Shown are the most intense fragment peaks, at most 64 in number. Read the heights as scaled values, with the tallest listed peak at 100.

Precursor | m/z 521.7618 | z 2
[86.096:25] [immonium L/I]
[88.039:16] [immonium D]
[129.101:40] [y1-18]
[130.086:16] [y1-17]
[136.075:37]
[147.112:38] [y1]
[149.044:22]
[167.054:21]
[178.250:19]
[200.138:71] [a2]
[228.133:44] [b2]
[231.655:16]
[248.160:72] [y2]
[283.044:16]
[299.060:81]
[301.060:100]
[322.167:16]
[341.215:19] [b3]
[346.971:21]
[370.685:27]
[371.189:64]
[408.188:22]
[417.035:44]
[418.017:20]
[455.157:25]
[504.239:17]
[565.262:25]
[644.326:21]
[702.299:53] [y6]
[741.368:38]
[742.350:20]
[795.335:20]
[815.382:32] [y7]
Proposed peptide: NLLHSDDTK 98%
Molecular formula: C43H71N13O17 | Precursor mass error: -0.0 ppm | Intensity explained: 38% | Bond coverage: 4 of 8 | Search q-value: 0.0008

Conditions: Conditions of this sample: organism: Saccharomyces cerevisiae. Proteolytic enzyme: trypsin. Precursors were fragmented using HCD.